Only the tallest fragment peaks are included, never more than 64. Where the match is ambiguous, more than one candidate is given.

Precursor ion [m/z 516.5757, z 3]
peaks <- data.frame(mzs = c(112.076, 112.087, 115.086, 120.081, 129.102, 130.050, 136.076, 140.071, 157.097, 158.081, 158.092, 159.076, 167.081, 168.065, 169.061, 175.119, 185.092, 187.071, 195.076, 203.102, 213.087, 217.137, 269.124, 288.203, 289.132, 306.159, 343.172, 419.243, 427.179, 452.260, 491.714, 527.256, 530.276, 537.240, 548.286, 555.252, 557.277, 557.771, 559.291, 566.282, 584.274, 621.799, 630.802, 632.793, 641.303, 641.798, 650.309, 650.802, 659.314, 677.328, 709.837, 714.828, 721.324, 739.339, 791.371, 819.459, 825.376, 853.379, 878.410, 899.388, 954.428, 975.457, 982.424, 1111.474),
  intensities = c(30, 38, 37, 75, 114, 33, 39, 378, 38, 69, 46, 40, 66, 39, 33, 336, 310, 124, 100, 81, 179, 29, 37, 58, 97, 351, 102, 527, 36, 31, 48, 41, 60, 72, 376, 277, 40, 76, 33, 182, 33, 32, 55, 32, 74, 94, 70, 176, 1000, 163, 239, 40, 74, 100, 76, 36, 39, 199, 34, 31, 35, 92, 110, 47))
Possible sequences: {"ETGERPSNEEIMR": 0.99}
Modifications: none
Molecular formula: C61H102N20O25S
Calculated monoisotopic mass: 1546.7046 Da
Intensity explained: 77%
Backbone bonds with an ion: 12 of 12
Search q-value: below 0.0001
Precursor neutral mass: 1546.705 Da
Annotated peaks: Imm-R-17 = 112.087, int. PS-28 = 157.097, y1-17 = 158.092, int. TG = 159.076, int. PS-18 = 167.081, int. GE-18 = 169.061, y1 = 175.119, int. PS = 185.092, int. GE = 187.071, a2 = 203.102, b2-18 = 213.087, y2-17 = 289.132, y2 = 306.159, int. GER = 343.172, y3 = 419.243, b9-18^2 = 491.714, y4-18 = 530.276, y4 = 548.286, b5-18 = 555.252, y9-18^2 = 557.277, y9-17^2 = 557.771, y9^2 = 566.282, y10-18^2 = 621.799, y10^2 = 630.802, y11-18^2 = 650.309, y11-17^2 = 650.802, y11^2 = 659.314, y5 = 677.328, y12^2 = 709.837, b7-18 = 739.339, y6 = 791.371, b8-18 = 853.379, y7 = 878.410, y8 = 975.457, b9-18 = 982.424, b10-18 = 1111.474

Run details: The study's record names Homo sapiens and Mus musculus. Protease: trypsin. The experiment used Q Exactive as its mass spectrometer.